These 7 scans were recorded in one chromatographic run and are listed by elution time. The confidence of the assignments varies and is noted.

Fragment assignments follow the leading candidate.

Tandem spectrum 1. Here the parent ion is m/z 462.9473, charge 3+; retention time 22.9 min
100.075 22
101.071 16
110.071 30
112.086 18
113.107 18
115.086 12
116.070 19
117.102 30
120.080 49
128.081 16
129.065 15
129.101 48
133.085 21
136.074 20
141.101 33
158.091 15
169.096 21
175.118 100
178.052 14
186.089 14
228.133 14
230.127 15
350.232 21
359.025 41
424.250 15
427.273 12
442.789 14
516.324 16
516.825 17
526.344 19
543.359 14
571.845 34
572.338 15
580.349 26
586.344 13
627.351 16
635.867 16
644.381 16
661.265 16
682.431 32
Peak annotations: y1 175.118; y6(2+) 350.232; y7(2+) 442.789; y8(2+) 516.324; y9(2+) 580.349; y10(2+) 644.381; b2 228.133; y1-17 158.091; y3-17 427.273; y4-17 526.344; y6-17 682.431; y10-17(2+) 635.867; immonium Q 101.071; immonium R-17 112.086; immonium F 120.080; y8(2+) isotope 516.825
Suggested sequence: VQQFK[Carbamidomethyl]GVVIRR
Certainty: more likely than not, 75%
Close rivals: something unlisted - less likely, 25%

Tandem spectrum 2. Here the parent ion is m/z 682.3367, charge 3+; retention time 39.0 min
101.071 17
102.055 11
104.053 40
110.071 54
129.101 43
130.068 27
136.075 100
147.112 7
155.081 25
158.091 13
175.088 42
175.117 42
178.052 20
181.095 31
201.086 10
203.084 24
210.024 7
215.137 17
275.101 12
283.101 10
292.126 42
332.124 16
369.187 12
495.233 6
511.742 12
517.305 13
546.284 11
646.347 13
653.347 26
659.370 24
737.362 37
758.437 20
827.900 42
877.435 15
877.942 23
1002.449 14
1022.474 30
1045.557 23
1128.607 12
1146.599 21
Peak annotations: y1 175.117; y4 517.305; y5 646.347; y9 1045.557; y10 1146.599; b2 203.084; b3 332.124; y1-17 158.091; a2 175.088; immonium Q 101.071; immonium E 102.055; immonium M 104.053; immonium H 110.071
Suggested sequence: MAELTSQHTGQTIEQITR as its M+1 isotope
Certainty: more likely than not, 80%
Close rivals: MAELTSQ[Deamidated]HTGQTIEQITR - less likely, 5%
The extra dalton could be deamidation or an isotope peak.
Protein match: ATP-dependent Clp protease proteolytic subunit 1 (clpP1, Q9F315)

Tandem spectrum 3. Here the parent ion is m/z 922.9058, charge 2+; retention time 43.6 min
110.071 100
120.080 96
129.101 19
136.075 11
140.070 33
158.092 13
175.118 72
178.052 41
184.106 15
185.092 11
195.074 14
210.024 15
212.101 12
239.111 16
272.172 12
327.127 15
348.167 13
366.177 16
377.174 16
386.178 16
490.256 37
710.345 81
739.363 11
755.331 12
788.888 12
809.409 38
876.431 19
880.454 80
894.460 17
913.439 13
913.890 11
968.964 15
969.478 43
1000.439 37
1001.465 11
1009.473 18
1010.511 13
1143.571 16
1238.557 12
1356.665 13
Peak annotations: y1 175.118; y3 377.174; y4 490.256; y6 710.345; y7 809.409; y8 880.454; y9 1009.473; y11 1238.557; y1-17 158.092; b2-18 212.101; b3-18 327.127; parent-17(2+) 913.890; immonium F 120.080; immonium Y 136.075
Suggested sequence: QTDFNNDEAVGYLSDR as its M+1 isotope
Certainty: highly likely, 90%
Molecular formula: C77H114N22O31 | Cleavages seen: 8 of 15 | Protein match: GTPase Obg (obg, P95722)

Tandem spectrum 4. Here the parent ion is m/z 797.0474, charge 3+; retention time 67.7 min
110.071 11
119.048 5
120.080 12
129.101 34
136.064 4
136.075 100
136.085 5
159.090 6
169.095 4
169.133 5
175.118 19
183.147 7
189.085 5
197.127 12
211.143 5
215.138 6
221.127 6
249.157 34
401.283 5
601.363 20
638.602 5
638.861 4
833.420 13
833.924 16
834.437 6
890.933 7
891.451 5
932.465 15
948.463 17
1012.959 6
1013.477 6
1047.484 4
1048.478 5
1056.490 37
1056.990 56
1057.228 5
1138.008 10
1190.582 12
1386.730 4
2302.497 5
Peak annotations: y1 175.118; y3 401.283; y5 601.363; y10 1190.582; y14(2+) 833.420; y15(2+) 890.933; y16(2+) 948.463; y17(2+) 1012.959; y18(2+) 1056.490; y19(2+) 1138.008; y18-18(2+) 1047.484; a2 249.157; immonium F 120.080; immonium Y 136.075; y14(2+) isotope 833.924; y18(2+) isotope 1056.990
Suggested sequence: LYSEDDFTARPEFTDAEILR as its M+1 isotope
Certainty: highly likely, 90%
Molecular formula: C106H158N26O37 | Cleavages seen: 10 of 19 | Protein match: RNA helicase (hrpA, Q9RKJ4)

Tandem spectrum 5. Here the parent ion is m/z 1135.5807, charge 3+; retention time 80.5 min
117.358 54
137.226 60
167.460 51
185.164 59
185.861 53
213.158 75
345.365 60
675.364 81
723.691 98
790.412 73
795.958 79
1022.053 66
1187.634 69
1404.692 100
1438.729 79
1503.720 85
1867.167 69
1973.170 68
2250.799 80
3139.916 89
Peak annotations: y25(2+) 1438.729; b2 213.158; b13 1503.720; a2 185.164
Suggested sequence: IVAELDASYRQQEVLTRQTADLDAQAVELR as its M+3 isotope
Certainty: about even, 40%
Close rivals: VLVFATGDRAEAATAAGADIVGSDELIDEVSKGR as its M+1 isotope - less likely, 15%; IVAELDASYRQQEVLTRQ[Deamidated]TADLDAQAVELR as its M+2 isotope - less likely, 10%; IVAELDASYRQQEVLTRQTADLDAQ[Deamidated]AVELR as its M+2 isotope - less likely, 5%; something unlisted - less likely, 30%

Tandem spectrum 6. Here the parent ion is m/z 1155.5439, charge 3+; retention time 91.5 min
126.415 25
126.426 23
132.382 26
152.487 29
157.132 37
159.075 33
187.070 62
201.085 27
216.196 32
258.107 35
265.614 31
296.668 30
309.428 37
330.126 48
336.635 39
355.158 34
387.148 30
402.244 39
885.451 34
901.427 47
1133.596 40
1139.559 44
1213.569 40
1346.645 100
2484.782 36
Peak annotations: y7 901.427; y20(2+) 1139.559; y24(2+) 1346.645; b2 187.070; b3 258.107; b4 387.148; a2 159.075; internal AEE 330.126; internal EPAG 355.158
Suggested sequence: DAAEEAGQPVAFPRPGEPFEPAGELPGEAWWR as its M+1 isotope
Certainty: about even, 60%
Close rivals: something unlisted - about even, 40%

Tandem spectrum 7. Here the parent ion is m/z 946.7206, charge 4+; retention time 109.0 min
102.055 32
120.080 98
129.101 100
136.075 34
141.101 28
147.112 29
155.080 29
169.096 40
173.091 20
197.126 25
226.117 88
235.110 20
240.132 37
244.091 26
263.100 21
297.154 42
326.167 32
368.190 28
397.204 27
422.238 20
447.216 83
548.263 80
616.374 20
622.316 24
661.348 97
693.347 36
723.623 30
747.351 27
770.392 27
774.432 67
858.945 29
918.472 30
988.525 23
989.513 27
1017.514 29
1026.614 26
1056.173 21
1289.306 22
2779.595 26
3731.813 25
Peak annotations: y1 147.112; y5 447.216; y6 548.263; y7 661.348; y8 774.432; y10 988.525; b2 263.100; y1-18 129.101; a2 235.110; internal AGP 226.117; internal PAA 240.132; internal AGD 244.091; internal AGPA 297.154; internal PVE 326.167; internal APVE 397.204; internal PGAPV 422.238; immonium E 102.055; immonium F 120.080
Suggested sequence: FDVTAAAAVAVAGPAAPGAPVEAAAEQDEFDVILTGAGDK as its M+1 isotope
Certainty: about even, 60%
Close rivals: something unlisted - about even, 40%

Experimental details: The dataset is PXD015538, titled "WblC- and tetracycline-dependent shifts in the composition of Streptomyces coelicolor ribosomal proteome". Sample origin: Streptomyces coelicolor A3(2). The study tests whether the antibiotic-responsive transcription factor WblC (WhiB7) changes the protein composition of ribosomes during tetracycline stress in Streptomyces coelicolor. 70S ribosome fractions from untreated wild type, tetracycline-treated wild type and tetracycline-treated ΔwblC cells were compared by label-free quantitative proteomics. Recorded for this sample: strain: A3(2); material: 70S ribosome fraction; genotype: wild type; treatment: untreated. Proteolysis was carried out with trypsin. Instrument = Q Exactive; fragmentation = HCD.